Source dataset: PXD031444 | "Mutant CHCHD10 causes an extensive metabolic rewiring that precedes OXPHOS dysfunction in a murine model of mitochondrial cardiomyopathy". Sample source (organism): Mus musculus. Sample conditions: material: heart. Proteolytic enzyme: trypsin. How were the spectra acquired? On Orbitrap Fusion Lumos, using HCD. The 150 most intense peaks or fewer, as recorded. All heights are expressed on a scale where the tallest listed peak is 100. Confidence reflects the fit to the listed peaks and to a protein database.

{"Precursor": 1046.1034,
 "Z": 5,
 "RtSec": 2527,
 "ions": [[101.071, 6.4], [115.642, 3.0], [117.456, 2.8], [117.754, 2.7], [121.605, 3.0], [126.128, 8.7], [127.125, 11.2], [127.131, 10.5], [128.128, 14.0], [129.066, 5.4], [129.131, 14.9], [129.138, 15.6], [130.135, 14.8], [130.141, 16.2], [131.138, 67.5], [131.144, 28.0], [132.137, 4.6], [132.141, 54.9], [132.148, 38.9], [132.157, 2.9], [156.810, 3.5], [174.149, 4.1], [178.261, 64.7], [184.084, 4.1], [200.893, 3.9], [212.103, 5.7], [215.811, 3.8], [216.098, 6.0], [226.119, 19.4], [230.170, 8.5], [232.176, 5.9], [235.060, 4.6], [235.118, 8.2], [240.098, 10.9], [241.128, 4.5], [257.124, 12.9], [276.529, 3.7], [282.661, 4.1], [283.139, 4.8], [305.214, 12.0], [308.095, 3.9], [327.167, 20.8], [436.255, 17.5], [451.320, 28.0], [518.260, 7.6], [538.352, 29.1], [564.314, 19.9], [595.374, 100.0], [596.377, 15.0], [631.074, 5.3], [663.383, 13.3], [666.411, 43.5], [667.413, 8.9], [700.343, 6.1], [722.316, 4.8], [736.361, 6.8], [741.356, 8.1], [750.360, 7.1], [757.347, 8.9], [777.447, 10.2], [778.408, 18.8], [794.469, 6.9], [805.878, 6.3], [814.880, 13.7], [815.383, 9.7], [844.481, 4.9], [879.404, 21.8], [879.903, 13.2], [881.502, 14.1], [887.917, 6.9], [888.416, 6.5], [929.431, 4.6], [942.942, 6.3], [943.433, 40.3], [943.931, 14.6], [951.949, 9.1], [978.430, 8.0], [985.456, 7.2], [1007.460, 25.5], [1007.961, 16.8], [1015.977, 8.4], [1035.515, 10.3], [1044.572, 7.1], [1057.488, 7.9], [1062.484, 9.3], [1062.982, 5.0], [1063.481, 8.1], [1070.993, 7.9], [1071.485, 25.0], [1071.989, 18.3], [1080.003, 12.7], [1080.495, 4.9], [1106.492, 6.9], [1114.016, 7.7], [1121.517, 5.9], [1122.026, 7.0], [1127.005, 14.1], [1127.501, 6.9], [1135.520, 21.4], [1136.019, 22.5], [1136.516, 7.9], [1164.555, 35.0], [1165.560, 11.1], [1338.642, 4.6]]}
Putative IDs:
* [+304.2071]-MQVDQEEPHTEEQQQQPQTPAENK[+304.2071]AESEEMETSQAGSK[+304.2071] (0.99)
PTMs: a TMTpro tag on the N-terminus, a TMTpro tag on K24 and a TMTpro tag on K38 | Chemical formula: C197[13C]21H348N54[15N]6O83S2 | Precursor mass error: -0.3 ppm | Backbone bonds with an ion: 19 of 37 | Taxon: Mus musculus | Measured neutral mass: 5225.481 Da | Residues the ladder does not order: Q5-E6, P8-T10, P17-T32
Matched peaks: 451.320 y1 | 538.352 y2 | 595.374 y3 | 666.411 y4 | 794.469 y5 | 881.502 y6 | 436.255 b1 | 564.314 b2 | 663.383 b3 | 778.408 b4 | 1035.515 b6 | 1164.555 b7 | 750.360 b10(2+) | 814.880 b11(2+) | 879.404 b12(2+) | 943.433 b13(2+) | 1007.460 b14(2+) | 1071.485 b15(2+) | 1135.520 b16(2+) | 777.447 y5-NH3 | 741.356 b10-H2O(2+) | 805.878 b11-H2O(2+) | 1062.484 b15-H2O(2+) | 1127.005 b16-NH3(2+) | 129.066 internal-AG | 216.098 internal-SQ | 226.119 internal-QP | 235.118 internal-PH | 257.124 internal-QQ | 327.167 internal-PQT | 722.316 internal-PHTEEQ | 844.481 internal-PAENK[+304.2071] | 101.071 imm(Q) | 305.214 tag ion | 126.128 tag reporter | 127.125 tag reporter | 127.131 tag reporter | 128.128 tag reporter | 129.131 tag reporter | 129.138 tag reporter | 130.135 tag reporter | 130.141 tag reporter | 131.138 tag reporter | 131.144 tag reporter | 132.137 tag reporter | 132.141 tag reporter | 132.148 tag reporter | 596.377 y3 isotope | 667.413 y4 isotope | 815.383 b11(2+) isotope | 879.903 b12(2+) isotope | 943.931 b13(2+) isotope | 1007.961 b14(2+) isotope | 1062.982 b15-H2O(2+) isotope | 1063.481 b15-H2O(2+) 2nd isotope | 1071.989 b15(2+) isotope | 1127.501 b16-NH3(2+) isotope | 1136.019 b16(2+) isotope | 1136.516 b16(2+) 2nd isotope | 1165.560 b7 isotope